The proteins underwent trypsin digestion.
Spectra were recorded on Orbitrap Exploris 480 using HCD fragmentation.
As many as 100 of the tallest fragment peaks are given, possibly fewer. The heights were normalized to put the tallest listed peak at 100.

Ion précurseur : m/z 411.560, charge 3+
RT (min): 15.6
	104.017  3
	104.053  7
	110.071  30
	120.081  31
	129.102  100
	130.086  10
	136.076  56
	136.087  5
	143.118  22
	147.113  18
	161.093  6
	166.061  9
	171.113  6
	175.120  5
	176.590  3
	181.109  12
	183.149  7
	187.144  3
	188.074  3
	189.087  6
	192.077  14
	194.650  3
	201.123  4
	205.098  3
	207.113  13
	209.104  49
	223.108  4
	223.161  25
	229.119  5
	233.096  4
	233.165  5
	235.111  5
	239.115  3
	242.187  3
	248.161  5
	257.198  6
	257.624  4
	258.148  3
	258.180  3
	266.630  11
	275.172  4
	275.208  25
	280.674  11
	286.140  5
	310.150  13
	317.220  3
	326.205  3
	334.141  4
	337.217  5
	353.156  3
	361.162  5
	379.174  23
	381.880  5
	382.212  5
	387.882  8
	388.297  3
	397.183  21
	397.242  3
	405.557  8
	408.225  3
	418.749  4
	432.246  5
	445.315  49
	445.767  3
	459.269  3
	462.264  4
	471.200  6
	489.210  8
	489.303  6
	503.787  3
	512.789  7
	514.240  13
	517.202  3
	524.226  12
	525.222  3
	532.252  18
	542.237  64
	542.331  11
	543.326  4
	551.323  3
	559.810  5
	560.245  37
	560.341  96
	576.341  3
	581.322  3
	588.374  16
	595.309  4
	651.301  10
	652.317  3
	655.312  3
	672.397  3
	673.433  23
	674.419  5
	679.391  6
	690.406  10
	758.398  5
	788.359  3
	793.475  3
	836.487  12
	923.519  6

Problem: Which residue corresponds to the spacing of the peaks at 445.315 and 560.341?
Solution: Subtraction gives 115.026, which matches the residue mass of aspartate (D) (115.027).

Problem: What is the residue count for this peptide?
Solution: It contains 11 residues.

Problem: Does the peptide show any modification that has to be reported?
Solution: No, none to report.

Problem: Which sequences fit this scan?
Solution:
  AHTSYLDGLKK, 99%

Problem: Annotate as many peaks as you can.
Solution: [(147.113, "y1"), (275.208, "y2"), (388.297, "y3"), (194.650, "y3^2"), (445.315, "y4"), (223.161, "y4^2"), (560.341, "y5"), (280.674, "y5^2"), (337.217, "y6^2"), (836.487, "y7"), (418.749, "y7^2"), (923.519, "y8"), (462.264, "y8^2"), (512.789, "y9^2"), (581.322, "y10^2"), (387.882, "y10^3"), (209.104, "b2"), (310.150, "b3"), (397.183, "b4"), (560.245, "b5"), (788.359, "b7"), (129.102, "y1-18"), (130.086, "y1-17"), (257.198, "y2-18"), (258.180, "y2-17"), (542.331, "y5-18"), (503.787, "y9-18^2"), (379.174, "b4-18"), (542.237, "b5-18"), (181.109, "a2"), (532.252, "a5"), (405.557, "p-18^3"), (143.118, "int. GL-28"), (161.093, "int. TS-28"), (171.113, "int. GL"), (189.087, "int. TS"), (201.123, "int. LD-28"), (229.119, "int. LD"), (239.115, "int. HT"), (242.187, "int. LK"), (286.140, "int. LDG"), (489.210, "int. HTSY"), (110.071, "imm(H)"), (136.076, "imm(Y)")]